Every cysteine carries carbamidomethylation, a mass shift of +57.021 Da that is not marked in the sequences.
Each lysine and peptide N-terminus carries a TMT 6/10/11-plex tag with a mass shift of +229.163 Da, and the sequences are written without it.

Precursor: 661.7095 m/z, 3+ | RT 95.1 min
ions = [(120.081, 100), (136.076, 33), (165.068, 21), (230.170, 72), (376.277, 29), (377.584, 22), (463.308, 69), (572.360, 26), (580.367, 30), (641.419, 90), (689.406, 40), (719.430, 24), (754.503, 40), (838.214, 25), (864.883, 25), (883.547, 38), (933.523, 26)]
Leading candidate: AGLLGLEFYTPESK
Confidence: probable
Also possible: none
Chemical formula: C87[13C]8H149N17[15N]2O26
Calculated mass: 1982.1130 Da
Mass error: -3.2 ppm
Source protein: Dipeptidyl peptidase 3 (dpp3, Q6DI20)
Species: Danio rerio
Residues the ladder does not order: A1-G5, F8-T10, P11-E12
Fragment matches: 376.28 y_1 | 463.31 y_2 | 689.41 y_4 | 641.42 b_5 | 754.50 b_6 | 883.55 b_7 | 120.08 imm. F | 136.08 imm. Y | 230.17 cleaved tag

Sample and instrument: The sample was obtained from Danio rerio. Tissue homogenized in urea/thiourea/CHAPS/TEAB; TCEP reduction, iodoacetamide alkylation, overnight trypsin digestion; TMT-6plex labelling and pooling; nanoLC gradient 5–95% acetonitrile, data-dependent acquisition on Q Exactive. Conditions of this sample: material: testis; time: 21 days exposure. Proteolytic enzyme: trypsin. MS instrument: Q Exactive.